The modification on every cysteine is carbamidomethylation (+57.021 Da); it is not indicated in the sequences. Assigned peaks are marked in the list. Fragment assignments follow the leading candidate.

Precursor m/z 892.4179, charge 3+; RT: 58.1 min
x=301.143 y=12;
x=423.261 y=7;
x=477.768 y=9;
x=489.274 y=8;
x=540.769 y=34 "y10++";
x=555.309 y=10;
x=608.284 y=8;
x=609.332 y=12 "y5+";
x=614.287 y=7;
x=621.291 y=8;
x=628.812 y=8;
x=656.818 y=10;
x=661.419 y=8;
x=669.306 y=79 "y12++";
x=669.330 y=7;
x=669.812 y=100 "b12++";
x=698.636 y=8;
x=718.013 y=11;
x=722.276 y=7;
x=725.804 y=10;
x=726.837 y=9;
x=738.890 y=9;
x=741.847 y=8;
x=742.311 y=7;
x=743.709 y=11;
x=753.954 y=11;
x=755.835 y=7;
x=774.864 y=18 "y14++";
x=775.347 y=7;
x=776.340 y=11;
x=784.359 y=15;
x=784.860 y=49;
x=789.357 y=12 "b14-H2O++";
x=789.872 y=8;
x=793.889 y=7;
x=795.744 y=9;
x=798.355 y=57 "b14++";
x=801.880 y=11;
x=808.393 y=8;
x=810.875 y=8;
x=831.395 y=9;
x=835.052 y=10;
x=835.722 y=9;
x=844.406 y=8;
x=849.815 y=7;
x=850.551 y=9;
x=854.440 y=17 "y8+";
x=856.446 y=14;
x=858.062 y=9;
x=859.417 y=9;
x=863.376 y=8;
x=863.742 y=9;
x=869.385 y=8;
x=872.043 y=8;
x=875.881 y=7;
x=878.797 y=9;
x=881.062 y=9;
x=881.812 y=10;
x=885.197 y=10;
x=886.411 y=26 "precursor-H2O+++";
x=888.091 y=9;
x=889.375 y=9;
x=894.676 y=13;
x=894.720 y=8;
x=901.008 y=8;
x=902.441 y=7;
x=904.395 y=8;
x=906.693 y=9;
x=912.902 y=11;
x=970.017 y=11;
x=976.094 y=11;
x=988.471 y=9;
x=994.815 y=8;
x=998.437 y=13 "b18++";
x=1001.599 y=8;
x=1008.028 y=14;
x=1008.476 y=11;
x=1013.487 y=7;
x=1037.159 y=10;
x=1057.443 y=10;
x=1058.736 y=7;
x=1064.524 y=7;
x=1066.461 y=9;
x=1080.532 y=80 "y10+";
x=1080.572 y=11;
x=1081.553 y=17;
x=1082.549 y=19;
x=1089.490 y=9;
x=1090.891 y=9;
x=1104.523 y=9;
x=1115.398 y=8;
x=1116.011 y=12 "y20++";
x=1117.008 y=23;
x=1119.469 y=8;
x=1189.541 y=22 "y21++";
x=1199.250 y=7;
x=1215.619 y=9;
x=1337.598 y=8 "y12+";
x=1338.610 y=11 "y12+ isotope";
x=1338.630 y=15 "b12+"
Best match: SPLFSETIHDPNPCPESSASFLSR
Chance of being right: 90%
Molecular formula: C116H175N31O40S
Mass error: -0.5 ppm
Bonds covered: 8 of 23
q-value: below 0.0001
Protein match: Multidrug resistance-associated protein 1 (ABCC1, P33527)
Residues: 195-218
Protein's organism: Homo sapiens
Residues whose order the peaks leave open: S1-L3, S5-D10, P11-N12, P13-C14, P15-E16, S20-R24

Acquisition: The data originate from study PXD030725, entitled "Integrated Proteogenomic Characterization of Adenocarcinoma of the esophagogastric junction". Species sampled: Homo sapiens. The sample: material: esophagogastric junction tissue. Peptides were produced with trypsin as the protease. What were the spectra measured on? autoflex.